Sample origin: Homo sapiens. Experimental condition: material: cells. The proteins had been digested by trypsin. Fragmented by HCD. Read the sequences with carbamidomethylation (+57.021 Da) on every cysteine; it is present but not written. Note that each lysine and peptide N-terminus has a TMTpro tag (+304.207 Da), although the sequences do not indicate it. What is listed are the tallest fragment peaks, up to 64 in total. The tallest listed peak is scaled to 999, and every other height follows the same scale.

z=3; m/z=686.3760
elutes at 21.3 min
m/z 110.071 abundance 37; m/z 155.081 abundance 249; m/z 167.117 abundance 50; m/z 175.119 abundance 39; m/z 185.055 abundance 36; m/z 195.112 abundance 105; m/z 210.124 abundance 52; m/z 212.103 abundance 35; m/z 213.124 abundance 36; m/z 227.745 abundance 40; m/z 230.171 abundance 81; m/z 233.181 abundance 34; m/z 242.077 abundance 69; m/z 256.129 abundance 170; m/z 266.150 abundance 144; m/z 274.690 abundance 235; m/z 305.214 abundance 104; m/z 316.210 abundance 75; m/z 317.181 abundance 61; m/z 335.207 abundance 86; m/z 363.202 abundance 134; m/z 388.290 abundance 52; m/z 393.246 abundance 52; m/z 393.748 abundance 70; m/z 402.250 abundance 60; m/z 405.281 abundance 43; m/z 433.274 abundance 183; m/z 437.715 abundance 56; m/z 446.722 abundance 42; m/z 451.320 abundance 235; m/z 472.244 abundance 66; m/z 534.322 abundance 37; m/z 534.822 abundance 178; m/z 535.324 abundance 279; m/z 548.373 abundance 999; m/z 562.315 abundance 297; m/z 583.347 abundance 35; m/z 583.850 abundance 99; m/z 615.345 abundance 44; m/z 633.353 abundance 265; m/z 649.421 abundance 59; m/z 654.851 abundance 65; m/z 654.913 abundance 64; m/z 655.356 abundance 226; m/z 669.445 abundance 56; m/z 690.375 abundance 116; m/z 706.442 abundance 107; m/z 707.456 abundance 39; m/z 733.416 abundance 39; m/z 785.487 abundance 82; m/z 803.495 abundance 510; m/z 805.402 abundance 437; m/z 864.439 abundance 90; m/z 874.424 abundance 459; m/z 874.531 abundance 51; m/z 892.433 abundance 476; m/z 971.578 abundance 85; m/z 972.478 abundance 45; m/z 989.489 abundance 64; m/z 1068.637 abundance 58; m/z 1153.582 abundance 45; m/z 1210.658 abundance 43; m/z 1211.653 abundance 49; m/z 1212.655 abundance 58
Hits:
1. QEAGDSPPPAPGTPK - very high
Molecular formula: C78[13C]14H147N19[15N]4O29
Monoisotopic mass: 2056.1086 Da
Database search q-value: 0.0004
Source protein: Transcription initiation factor TFIID subunit 6 (TAF6, P49848)
Residues: 648-662
Taxon: Homo sapiens
Measured neutral mass: 2056.106 Da
Fragment assignments: 451.32 y1, 548.37 y2, 274.69 y2++, 649.42 y3, 706.44 y4, 803.50 y5, 402.25 y5++, 874.53 y6, 971.58 y7, 1068.64 y8, 534.82 y8++, 583.35 y9++, 433.27 b1, 562.32 b2, 633.35 b3, 690.38 b4, 805.40 b5, 892.43 b6, 989.49 b7, 316.21 y3-H2O++, 785.49 y5-H2O, 393.25 y5-H2O++, 615.35 b3-H2O, 874.42 b6-H2O, 405.28 a1, 534.32 a2, 864.44 a6, 155.08 int(PG), 167.12 int(PP-CO), 195.11 int(PP), 256.13 int(PGT), 266.15 int(PPA), 363.20 int(PPPA), 305.21 tag ion